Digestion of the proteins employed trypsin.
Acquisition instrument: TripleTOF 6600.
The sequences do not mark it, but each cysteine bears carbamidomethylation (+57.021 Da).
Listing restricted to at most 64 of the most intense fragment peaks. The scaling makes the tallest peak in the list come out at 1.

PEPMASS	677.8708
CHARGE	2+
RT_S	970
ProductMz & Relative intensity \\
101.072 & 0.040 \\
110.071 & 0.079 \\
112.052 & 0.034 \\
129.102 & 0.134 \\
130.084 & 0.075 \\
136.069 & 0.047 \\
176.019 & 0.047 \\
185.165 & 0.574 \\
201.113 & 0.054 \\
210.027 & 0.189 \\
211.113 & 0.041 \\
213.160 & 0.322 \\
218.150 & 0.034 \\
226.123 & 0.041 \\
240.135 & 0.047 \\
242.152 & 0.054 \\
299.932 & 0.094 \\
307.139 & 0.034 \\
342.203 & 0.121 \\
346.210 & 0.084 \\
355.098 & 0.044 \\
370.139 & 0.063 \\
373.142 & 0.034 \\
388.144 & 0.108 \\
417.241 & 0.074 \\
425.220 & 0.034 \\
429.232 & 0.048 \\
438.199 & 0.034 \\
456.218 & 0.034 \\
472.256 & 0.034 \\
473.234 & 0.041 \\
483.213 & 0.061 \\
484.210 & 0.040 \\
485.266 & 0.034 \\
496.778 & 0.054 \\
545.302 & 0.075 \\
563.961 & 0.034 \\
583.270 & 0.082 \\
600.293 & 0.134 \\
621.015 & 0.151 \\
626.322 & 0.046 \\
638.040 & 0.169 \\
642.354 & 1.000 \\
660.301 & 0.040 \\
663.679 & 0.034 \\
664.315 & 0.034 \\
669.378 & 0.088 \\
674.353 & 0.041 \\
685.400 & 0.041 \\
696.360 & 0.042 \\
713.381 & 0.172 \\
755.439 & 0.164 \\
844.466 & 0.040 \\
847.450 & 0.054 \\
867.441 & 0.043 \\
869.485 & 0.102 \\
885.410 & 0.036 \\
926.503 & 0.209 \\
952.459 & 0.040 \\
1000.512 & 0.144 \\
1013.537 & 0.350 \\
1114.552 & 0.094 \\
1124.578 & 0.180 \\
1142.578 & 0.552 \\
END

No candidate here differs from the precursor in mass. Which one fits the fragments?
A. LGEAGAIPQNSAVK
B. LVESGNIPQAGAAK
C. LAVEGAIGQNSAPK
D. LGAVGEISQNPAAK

LVESGNIPQAGAAK (B).

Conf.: very high
Matched peaks: {"imm Q": 101.07, "y(1)-H2O+": 129.10, "y(1)-NH3+": 130.08, "a(2)+": 185.17, "b(2)+": 213.16, "y(2)+": 218.15, "b(3)+": 342.20, "y(4)+": 346.21, "int. ESGN": 388.14, "y(5)+": 417.24, "b(4)+": 429.23, "y(6)+": 545.30, "b(6)-NH3+": 583.27, "b(6)+": 600.29, "y(7)+": 642.35, "b(7)-NH3+": 696.36, "b(7)+": 713.38, "y(8)+": 755.44, "y(9)+": 869.49, "y(10)+": 926.50, "y(11)+": 1013.54, "y(12)-H2O+": 1124.58, "y(12)+": 1142.58}